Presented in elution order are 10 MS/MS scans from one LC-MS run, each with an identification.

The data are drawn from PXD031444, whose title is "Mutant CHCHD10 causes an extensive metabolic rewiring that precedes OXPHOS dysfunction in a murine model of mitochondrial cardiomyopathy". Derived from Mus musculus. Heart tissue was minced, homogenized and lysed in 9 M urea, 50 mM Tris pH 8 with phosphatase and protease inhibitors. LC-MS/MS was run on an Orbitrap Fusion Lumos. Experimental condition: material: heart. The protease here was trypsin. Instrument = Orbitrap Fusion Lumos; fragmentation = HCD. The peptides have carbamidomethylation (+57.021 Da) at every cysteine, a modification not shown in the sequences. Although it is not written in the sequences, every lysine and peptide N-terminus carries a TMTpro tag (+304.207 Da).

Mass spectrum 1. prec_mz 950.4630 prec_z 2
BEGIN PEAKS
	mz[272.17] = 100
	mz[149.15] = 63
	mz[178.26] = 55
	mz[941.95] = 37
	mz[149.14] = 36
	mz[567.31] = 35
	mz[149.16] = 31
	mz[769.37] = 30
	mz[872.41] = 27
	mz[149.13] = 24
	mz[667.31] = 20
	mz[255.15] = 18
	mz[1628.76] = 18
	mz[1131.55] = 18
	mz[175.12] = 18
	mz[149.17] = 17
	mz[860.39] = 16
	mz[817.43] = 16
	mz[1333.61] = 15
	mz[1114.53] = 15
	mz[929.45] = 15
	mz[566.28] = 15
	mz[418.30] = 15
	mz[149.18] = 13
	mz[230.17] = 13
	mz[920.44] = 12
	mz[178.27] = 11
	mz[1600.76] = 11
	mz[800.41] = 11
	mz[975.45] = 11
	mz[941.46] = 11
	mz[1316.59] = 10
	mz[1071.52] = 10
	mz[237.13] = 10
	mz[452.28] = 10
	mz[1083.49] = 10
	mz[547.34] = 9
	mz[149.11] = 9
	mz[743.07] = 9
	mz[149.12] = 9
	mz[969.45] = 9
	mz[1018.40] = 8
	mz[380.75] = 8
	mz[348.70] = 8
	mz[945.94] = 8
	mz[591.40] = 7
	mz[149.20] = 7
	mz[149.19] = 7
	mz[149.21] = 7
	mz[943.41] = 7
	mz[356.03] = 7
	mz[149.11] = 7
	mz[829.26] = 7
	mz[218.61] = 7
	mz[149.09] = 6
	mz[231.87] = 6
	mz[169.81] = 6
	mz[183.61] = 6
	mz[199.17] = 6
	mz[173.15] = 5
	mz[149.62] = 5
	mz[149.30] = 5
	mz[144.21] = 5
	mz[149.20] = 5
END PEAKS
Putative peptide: FDSDAENPRYEPR - very high, 99%
Formula: C76[13C]7H123N21[15N]2O28 | Backbone bonds with an ion: 7 of 12 | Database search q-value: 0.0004 | Measured neutral mass: 1898.911 Da
Assignments: y1 at 175.12, y2 at 272.17, y6 at 817.43, y9 at 1131.55, y9(2+) at 566.28, y11 at 1333.61, y11(2+) at 667.31, b1 at 452.28, b2 at 567.31, b4 at 769.37, b6 at 969.45, b7 at 1083.49, b11 at 1628.76, y2-NH3 at 255.15, y6-NH3 at 800.41, y9-NH3 at 1114.53, y11-NH3 at 1316.59, a11 at 1600.76, parent-H2O(2+) at 941.46, parent-NH3(2+) at 941.95

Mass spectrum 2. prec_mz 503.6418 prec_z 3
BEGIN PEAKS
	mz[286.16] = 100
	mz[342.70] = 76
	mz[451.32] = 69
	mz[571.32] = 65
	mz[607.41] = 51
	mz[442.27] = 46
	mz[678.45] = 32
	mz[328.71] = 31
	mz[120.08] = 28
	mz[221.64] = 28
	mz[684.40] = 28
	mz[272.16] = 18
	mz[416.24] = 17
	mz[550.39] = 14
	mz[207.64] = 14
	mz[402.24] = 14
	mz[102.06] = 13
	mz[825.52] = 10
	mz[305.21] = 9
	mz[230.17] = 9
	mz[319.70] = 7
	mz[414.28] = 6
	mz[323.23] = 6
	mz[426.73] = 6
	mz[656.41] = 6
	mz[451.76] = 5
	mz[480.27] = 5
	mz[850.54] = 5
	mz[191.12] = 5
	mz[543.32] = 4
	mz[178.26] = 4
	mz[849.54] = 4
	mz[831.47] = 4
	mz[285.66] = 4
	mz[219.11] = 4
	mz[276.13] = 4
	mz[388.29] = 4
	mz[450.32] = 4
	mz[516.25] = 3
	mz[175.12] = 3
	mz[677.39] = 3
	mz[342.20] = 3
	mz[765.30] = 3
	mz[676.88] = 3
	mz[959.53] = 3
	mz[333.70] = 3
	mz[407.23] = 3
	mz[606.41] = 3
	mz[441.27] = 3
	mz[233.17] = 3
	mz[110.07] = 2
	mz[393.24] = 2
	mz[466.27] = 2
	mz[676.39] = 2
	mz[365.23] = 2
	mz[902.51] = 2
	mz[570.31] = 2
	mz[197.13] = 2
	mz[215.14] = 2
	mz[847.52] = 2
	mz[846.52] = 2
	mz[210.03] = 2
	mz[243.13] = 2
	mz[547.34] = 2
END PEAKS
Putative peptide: HELFAGVK - very high, 99%
Formula: C58[13C]14H115N13[15N]4O17 | Backbone bonds with an ion: 7 of 7 | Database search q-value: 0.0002 | Measured neutral mass: 1507.904 Da
Assignments: y1 at 451.32, y2 at 550.39, y3 at 607.41, y4 at 678.45, y5 at 825.52, b1 at 442.27, b1(2+) at 221.64, b2 at 571.32, b2(2+) at 286.16, b3 at 684.40, b3(2+) at 342.70, b4 at 831.47, b4(2+) at 416.24, b5 at 902.51, b5(2+) at 451.76, b6 at 959.53, b6(2+) at 480.27, b3-H2O(2+) at 333.70, b4-H2O(2+) at 407.23, a1 at 414.28, a2 at 543.32, a3 at 656.41, int FA-CO at 191.12, int EL-CO at 215.14, int FA at 219.11, int EL at 243.13, int FAG at 276.13, imm(E) at 102.06, imm(H) at 110.07, imm(F) at 120.08, cleaved tag at 305.21

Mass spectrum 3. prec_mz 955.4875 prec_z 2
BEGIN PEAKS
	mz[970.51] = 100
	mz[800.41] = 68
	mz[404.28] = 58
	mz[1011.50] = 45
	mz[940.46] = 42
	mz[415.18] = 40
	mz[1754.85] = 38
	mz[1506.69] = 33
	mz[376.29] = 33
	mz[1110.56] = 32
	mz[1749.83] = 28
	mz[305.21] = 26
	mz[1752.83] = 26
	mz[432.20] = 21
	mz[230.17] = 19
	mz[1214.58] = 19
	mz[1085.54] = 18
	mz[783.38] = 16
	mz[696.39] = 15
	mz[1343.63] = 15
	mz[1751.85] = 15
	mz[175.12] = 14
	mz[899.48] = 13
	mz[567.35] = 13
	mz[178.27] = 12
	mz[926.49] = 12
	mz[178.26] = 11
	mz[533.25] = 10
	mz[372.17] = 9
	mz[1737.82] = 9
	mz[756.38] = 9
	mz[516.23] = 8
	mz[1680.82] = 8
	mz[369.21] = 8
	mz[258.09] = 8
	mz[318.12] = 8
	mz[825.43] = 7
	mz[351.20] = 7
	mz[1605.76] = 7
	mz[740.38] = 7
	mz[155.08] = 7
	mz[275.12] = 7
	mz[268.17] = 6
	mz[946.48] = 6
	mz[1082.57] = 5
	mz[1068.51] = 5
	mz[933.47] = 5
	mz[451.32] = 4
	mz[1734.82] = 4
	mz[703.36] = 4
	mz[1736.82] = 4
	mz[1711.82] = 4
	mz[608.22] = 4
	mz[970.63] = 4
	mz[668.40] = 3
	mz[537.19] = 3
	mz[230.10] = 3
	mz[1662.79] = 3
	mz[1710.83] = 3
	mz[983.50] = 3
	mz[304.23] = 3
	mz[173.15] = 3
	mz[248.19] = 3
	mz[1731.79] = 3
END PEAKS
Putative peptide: VYEEDAVPGLTPCR - very high, 99%
Formula: C77[13C]7H133N19[15N]2O27S | Backbone bonds with an ion: 11 of 13 | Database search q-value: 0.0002 | Measured neutral mass: 1908.960 Da
Assignments: y1 at 175.12, y3 at 432.20, y4 at 533.25, y6 at 703.36, y7 at 800.41, y8 at 899.48, y9 at 970.51, y10 at 1085.54, y11 at 1214.58, y12 at 1343.63, y13 at 1506.69, b1 at 404.28, b2 at 567.35, b3 at 696.39, b4 at 825.43, b5 at 940.46, b6 at 1011.50, b7 at 1110.56, y2-NH3 at 318.12, y3-NH3 at 415.18, y4-NH3 at 516.23, y7-NH3 at 783.38, y10-NH3 at 1068.51, a1 at 376.29, a3 at 668.40, a6 at 983.50, a7 at 1082.57, parent-H2O(2+) at 946.48, int PG at 155.08, int PC-CO at 230.10, int PC at 258.09, int AVP at 268.17, int PGLT at 369.21, int YEED at 537.19, cleaved tag at 305.21

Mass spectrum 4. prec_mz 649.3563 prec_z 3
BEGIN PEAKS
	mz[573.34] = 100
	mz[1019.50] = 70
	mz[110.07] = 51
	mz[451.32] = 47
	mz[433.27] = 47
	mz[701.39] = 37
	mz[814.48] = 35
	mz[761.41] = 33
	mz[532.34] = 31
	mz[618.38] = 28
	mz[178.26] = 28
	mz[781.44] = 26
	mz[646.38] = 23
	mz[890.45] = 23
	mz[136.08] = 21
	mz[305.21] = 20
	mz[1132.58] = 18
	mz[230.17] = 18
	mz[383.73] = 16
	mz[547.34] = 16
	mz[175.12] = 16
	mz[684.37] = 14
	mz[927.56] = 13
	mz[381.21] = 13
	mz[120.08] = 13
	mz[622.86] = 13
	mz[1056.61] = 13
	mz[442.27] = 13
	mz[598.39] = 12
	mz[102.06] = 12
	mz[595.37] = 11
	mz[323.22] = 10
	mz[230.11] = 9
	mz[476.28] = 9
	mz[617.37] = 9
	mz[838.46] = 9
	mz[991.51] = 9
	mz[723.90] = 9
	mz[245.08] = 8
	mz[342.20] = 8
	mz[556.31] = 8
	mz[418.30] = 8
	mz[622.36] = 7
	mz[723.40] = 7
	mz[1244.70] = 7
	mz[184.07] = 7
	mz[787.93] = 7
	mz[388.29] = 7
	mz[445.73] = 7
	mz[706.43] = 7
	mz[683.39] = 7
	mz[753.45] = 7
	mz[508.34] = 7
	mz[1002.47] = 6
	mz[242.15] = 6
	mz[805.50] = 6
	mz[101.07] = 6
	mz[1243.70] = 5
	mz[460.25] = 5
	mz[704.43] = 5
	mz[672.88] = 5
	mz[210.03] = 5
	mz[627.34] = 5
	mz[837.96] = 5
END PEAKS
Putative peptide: QVNDEELLQPSLTR - very high, 99%
Formula: C77[13C]7H141N21[15N]2O29 | Backbone bonds with an ion: 11 of 13 | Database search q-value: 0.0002 | Measured neutral mass: 1945.047 Da
Assignments: y1 at 175.12, y4 at 476.28, y5 at 573.34, y6 at 701.39, y7 at 814.48, y8 at 927.56, y9 at 1056.61, b1 at 433.27, b2 at 532.34, b3 at 646.38, b4 at 761.41, b5 at 890.45, b6 at 1019.50, b7 at 1132.58, y5-NH3 at 556.31, y6-H2O at 683.39, y6-NH3 at 684.37, y6-H2O(2+) at 342.20, b6-NH3 at 1002.47, a6 at 991.51, int LQ at 242.15, int DE at 245.08, imm(Q) at 101.07, imm(E) at 102.06, cleaved tag at 305.21

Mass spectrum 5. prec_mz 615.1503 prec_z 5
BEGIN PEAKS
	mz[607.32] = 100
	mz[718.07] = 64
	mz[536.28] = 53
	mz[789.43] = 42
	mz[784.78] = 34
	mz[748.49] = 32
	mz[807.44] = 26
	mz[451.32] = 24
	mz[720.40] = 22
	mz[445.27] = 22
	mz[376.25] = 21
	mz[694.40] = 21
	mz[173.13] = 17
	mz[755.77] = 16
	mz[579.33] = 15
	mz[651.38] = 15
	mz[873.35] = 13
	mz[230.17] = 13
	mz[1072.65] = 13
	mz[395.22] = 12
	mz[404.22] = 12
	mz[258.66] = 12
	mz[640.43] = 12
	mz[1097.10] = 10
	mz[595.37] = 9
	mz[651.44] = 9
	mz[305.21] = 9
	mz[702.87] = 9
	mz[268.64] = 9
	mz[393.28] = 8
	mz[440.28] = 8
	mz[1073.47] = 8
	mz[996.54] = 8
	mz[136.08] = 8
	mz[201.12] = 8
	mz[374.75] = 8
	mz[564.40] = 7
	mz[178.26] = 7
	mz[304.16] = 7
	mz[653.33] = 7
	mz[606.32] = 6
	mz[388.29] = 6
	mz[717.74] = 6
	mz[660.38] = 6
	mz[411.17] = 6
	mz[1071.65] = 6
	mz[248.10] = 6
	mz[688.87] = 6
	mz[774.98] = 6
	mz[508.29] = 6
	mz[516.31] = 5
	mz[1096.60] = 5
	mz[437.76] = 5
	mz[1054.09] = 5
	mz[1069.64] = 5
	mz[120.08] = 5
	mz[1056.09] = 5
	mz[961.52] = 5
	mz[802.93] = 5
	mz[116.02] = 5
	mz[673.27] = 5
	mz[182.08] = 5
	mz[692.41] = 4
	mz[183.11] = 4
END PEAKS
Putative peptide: ACALSIAESCRPGDKVPSIK - very high, 99%
Formula: C114[13C]21H230N30[15N]6O39S2 | Backbone bonds with an ion: 14 of 19 | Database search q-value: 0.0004 | Measured neutral mass: 3070.715 Da
Assignments: y1 at 451.32, y2 at 564.40, y3 at 651.44, y4 at 748.49, y4(2+) at 374.75, y6(2+) at 640.43, y9(2+) at 774.98, y12(3+) at 651.38, y13(3+) at 694.40, y14(3+) at 718.07, y15(3+) at 755.77, y16(3+) at 784.78, b1 at 376.25, b2 at 536.28, b3 at 607.32, b4 at 720.40, b5 at 807.44, b5-H2O at 789.43, a2 at 508.29, a3 at 579.33, a4 at 692.41, int LS-CO at 173.13, int LS-H2O at 183.11, int LS at 201.12, cleaved tag at 305.21

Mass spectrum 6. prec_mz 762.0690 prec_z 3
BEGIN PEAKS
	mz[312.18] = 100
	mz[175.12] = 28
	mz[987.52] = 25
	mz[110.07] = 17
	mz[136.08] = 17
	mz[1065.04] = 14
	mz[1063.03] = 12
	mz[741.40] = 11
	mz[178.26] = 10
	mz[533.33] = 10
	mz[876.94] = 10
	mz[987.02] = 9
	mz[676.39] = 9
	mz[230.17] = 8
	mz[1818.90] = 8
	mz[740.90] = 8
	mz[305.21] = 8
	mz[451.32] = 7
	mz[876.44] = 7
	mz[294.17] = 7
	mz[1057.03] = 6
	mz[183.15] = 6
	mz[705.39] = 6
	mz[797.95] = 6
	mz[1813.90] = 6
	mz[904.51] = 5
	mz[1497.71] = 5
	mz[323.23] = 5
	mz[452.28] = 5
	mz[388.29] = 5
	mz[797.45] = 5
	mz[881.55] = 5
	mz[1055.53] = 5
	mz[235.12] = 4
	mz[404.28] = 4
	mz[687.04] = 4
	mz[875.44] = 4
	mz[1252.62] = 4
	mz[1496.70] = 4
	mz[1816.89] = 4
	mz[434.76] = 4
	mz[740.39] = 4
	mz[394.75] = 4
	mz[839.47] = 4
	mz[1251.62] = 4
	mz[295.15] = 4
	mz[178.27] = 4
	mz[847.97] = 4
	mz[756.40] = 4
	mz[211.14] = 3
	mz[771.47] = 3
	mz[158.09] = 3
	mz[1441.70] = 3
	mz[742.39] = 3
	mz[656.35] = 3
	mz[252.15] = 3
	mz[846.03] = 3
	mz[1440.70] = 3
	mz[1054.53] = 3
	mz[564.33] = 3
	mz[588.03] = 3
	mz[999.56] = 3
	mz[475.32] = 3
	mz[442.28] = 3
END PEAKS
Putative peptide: VEVRPMMYVALTYDHR - very high, 99%
Formula: C96[13C]7H163N25[15N]2O27S2 | Backbone bonds with an ion: 9 of 15 | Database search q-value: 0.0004 | Measured neutral mass: 2283.185 Da
Assignments: y1 at 175.12, y2 at 312.18, y7 at 875.44, y12 at 1496.70, y14(2+) at 876.44, b1 at 404.28, b2 at 533.33, b4(2+) at 394.75, b9(2+) at 705.39, b10(2+) at 740.90, b11(2+) at 797.45, b12(2+) at 847.97, b14(2+) at 987.02, y1-NH3 at 158.09, y2-H2O at 294.17, y2-NH3 at 295.15, b4-NH3 at 771.47, b5-NH3(2+) at 434.76, b6-NH3 at 999.56, parent-NH3(3+) at 756.40, imm(H) at 110.07, imm(Y) at 136.08, cleaved tag at 305.21, b10(2+) iso1 at 741.40, b11(2+) iso1 at 797.95, y14(2+) iso1 at 876.94, y12 iso1 at 1497.71

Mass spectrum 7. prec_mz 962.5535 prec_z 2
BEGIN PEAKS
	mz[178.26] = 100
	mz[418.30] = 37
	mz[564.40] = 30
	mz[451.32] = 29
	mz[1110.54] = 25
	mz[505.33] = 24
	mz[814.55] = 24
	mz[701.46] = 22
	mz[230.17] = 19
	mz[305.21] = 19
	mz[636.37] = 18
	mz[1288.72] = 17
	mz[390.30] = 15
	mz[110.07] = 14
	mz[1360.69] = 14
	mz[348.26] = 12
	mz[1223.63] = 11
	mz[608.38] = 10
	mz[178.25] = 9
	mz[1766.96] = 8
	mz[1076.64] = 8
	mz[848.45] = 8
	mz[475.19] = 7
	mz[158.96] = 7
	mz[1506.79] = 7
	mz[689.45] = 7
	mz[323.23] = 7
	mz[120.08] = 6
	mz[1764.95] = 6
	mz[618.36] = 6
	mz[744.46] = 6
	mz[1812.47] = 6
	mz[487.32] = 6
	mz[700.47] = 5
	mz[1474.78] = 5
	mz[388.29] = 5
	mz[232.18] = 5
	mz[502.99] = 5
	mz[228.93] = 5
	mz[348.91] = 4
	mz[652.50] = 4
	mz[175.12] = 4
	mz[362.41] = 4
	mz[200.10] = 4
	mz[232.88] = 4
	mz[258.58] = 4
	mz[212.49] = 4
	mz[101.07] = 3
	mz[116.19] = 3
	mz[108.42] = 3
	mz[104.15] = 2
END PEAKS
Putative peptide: ISMPDFDLHLK - high, 90%
Formula: C76[13C]14H144N16[15N]4O23S | Backbone bonds with an ion: 8 of 10 | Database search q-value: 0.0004 | Measured neutral mass: 1923.092 Da
Assignments: y1 at 451.32, y2 at 564.40, y3 at 701.46, y4 at 814.55, y6 at 1076.64, y8 at 1288.72, y10 at 1506.79, b1 at 418.30, b2 at 505.33, b3 at 636.37, b5 at 848.45, b7 at 1110.54, b8 at 1223.63, b9 at 1360.69, b2-H2O at 487.32, b3-H2O at 618.36, a1 at 390.30, a3 at 608.38, int PDFD at 475.19, imm(H) at 110.07, imm(F) at 120.08, cleaved tag at 305.21

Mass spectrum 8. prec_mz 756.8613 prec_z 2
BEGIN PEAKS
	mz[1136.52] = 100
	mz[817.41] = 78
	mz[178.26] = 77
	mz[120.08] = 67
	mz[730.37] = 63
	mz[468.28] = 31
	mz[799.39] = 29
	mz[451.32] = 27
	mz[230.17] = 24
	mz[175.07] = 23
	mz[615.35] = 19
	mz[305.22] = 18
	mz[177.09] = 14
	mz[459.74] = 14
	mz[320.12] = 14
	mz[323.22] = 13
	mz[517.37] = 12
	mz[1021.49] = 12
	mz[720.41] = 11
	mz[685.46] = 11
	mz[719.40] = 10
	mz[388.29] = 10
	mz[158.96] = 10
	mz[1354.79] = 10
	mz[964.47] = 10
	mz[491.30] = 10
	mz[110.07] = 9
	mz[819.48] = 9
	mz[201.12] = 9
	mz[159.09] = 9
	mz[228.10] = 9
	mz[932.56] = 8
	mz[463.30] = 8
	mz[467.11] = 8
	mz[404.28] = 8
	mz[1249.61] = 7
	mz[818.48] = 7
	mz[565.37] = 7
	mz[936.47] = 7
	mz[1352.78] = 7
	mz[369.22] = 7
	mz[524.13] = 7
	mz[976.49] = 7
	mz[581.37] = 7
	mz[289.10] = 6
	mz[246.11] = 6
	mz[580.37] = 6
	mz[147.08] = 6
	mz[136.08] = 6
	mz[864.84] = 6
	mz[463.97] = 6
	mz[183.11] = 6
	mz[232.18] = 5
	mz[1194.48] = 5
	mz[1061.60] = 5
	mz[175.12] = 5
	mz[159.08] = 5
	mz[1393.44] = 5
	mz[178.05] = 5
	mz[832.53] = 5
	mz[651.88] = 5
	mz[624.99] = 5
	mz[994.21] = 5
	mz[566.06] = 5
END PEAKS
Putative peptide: YFDSFGDLSSA - very high, 99%
Formula: C63[13C]7H98N12[15N]2O23 | Backbone bonds with an ion: 9 of 10 | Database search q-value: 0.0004 | Measured neutral mass: 1511.708 Da
Assignments: y2 at 177.09, b1 at 468.28, b2 at 615.35, b3 at 730.37, b4 at 817.41, b5 at 964.47, b6 at 1021.49, b7 at 1136.52, b8 at 1249.61, y2-H2O at 159.08, y3-H2O at 246.11, b4-H2O at 799.39, a5 at 936.47, int SS-CO at 147.08, int SS at 175.07, int LS-H2O at 183.11, int LS at 201.12, int FGD at 320.12, imm(F) at 120.08, imm(Y) at 136.08, cleaved tag at 305.22

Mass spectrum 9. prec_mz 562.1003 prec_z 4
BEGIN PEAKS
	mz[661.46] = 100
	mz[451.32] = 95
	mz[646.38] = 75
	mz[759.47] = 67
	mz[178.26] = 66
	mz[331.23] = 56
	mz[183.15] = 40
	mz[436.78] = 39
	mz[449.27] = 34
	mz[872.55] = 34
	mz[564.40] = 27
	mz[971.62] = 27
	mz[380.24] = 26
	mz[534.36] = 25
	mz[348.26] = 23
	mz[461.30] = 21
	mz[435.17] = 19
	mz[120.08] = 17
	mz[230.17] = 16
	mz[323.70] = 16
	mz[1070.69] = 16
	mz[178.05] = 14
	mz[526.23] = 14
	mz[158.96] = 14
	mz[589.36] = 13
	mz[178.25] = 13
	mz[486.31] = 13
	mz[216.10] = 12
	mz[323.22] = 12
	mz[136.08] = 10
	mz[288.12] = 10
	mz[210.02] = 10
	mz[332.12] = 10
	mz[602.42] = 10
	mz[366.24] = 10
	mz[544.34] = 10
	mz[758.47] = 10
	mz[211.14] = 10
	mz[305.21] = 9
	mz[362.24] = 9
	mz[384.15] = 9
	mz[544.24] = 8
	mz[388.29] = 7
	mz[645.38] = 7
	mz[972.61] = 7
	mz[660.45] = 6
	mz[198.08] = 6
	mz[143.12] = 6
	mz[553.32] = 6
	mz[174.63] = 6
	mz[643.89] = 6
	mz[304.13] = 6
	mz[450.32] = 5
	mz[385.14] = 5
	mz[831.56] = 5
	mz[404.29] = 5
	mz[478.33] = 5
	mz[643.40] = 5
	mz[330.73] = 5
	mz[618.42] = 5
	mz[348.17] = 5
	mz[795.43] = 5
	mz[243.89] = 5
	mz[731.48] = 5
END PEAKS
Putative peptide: GVQGIIVVNTEGIPIK - very high, 99%
Formula: C90[13C]14H179N21[15N]4O28 | Backbone bonds with an ion: 12 of 15 | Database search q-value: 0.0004 | Measured neutral mass: 2244.372 Da
Assignments: y1 at 451.32, y2 at 564.40, y3 at 661.46, y3(2+) at 331.23, y5 at 831.56, b1 at 362.24, b2 at 461.30, b3 at 589.36, b4 at 646.38, b5 at 759.47, b6 at 872.55, b7 at 971.62, b8 at 1070.69, int IP-CO at 183.15, int IP at 211.14, int NT at 216.10, int TEG at 288.12, cleaved tag at 305.21

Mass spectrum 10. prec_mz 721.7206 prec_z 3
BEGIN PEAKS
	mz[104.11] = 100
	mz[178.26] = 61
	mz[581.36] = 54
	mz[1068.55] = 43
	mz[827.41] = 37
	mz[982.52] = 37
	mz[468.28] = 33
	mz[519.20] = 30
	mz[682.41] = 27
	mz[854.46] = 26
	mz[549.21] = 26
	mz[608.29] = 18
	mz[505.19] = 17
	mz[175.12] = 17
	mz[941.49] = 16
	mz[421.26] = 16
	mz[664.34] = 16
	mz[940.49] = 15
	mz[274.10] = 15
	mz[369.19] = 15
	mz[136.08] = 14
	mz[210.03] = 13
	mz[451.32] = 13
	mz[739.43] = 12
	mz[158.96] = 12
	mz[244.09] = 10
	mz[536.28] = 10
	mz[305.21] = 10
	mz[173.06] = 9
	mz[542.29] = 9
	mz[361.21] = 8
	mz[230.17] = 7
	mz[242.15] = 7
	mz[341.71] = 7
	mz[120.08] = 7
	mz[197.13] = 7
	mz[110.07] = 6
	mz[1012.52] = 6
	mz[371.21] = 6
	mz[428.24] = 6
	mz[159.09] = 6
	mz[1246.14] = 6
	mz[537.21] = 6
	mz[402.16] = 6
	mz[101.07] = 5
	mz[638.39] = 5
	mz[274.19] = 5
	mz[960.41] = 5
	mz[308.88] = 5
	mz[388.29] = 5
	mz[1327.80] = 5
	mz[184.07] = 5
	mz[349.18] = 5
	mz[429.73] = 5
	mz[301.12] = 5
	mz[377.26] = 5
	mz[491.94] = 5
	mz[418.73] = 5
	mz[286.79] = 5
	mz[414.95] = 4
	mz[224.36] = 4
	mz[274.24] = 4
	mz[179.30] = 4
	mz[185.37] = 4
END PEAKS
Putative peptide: YITGDQLGALYQDFVR - very high, 99%
Formula: C93[13C]7H152N22[15N]2O29 | Backbone bonds with an ion: 14 of 15 | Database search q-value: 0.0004 | Measured neutral mass: 2162.140 Da
Assignments: y1 at 175.12, y2 at 274.19, y3 at 421.26, y4 at 536.28, y5 at 664.34, y6 at 827.41, y7 at 940.49, y9 at 1068.55, b1 at 468.28, b2 at 581.36, b3 at 682.41, b4 at 739.43, b5 at 854.46, b6 at 982.52, int GD at 173.06, int QL at 242.15, int DQ at 244.09, int TGD at 274.10, int GDQ at 301.12, int TGDQ at 402.16, imm(Q) at 101.07, imm(F) at 120.08, imm(Y) at 136.08, cleaved tag at 305.21, y7 iso1 at 941.49